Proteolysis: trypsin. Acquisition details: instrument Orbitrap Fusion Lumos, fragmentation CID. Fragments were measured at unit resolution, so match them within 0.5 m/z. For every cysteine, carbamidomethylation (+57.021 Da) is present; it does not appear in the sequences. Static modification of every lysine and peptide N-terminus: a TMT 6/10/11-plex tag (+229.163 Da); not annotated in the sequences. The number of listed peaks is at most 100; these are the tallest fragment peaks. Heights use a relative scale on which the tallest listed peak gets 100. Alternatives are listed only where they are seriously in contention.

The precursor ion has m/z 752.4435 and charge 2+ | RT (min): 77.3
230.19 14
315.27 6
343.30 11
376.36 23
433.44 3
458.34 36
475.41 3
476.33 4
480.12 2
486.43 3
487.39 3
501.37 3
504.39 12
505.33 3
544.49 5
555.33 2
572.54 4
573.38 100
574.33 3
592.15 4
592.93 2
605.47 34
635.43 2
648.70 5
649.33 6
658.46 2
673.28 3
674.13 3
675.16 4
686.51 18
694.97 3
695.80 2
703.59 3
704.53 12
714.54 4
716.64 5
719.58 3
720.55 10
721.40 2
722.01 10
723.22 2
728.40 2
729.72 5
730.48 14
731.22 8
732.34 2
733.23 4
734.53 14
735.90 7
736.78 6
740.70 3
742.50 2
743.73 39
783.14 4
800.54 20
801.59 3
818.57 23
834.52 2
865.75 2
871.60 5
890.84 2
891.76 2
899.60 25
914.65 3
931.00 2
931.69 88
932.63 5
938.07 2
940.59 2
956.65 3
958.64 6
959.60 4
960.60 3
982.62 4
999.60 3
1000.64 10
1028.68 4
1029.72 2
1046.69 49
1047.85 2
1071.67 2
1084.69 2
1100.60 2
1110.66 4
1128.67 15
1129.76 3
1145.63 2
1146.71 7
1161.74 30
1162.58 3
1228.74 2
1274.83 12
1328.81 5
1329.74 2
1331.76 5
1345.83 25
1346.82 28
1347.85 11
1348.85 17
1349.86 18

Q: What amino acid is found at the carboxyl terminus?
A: That is lysine (K).

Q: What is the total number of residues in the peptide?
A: It has 9 residues.

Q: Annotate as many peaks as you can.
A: b3 (573.38), y6 (931.69), y7 (1046.69), p-H2O++ (743.73), b2 (458.34), y3 (605.47), y8 (1161.74), b6 (899.60), y5 (818.57), y1 (376.36), b5 (800.54), b4 (686.51), b8 (1128.67), y4 (704.53), y2 (504.39), b1 (343.30), b7 (1000.64), a1 (315.27), a6 (871.60), y6 isotope (932.63), b7-H2O (982.62), y7-H2O (1028.68), b8-H2O (1110.66), b3 isotope (574.33), y2-H2O (486.43), y8 isotope (1162.58), y2 isotope (505.33), b8 isotope (1129.76), y6-NH3 (914.65), y7 isotope (1047.85), a4 (658.46), b3-H2O (555.33)

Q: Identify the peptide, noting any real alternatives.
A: {"IDDINVTQK": "99%"}

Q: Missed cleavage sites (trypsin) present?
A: Missed sites: 0.

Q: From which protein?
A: Rab-like protein 2A (RABL2A, Q9UBK7), residues 135 to 143 (not unique: other genes encoding it, 1).